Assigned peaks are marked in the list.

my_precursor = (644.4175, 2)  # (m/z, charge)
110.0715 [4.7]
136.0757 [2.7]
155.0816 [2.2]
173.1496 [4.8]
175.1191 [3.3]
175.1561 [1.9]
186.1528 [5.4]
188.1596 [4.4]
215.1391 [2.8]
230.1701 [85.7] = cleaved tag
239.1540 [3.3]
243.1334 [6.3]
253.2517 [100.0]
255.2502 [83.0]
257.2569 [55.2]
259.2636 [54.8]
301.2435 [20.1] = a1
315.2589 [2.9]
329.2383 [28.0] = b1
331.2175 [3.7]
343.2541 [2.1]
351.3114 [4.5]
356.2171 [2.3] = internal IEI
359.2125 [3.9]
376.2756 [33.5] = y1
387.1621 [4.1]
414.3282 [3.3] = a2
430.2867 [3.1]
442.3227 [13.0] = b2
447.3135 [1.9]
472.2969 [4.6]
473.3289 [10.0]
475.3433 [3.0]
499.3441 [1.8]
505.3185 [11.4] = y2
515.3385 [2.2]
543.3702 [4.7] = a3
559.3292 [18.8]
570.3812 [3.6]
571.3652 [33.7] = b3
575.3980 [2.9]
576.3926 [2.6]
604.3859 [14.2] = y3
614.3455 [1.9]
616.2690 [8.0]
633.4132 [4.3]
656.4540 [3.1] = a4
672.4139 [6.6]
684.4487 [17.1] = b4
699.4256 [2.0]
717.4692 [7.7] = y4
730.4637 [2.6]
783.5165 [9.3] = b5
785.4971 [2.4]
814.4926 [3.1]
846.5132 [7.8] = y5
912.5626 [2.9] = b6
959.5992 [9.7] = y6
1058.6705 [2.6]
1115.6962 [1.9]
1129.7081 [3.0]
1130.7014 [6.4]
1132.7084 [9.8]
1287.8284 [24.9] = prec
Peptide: (tmt)-VIEIVEK(tmt)
P(correct): 50%
Other candidates: (tmt)-VIELVEK(tmt) (confidence 50%)
These differ only by I and L, which have the same mass.
Observed mass: 1286.820 Da

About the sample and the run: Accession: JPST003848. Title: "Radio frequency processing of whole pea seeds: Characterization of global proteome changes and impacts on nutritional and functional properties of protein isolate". Taxon: Lathyrus oleraceus subsp. oleraceus. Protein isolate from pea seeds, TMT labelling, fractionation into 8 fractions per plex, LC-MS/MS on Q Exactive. The sample: material: seed protein isolate. Proteolysis was carried out with trypsin. The data come from Q Exactive.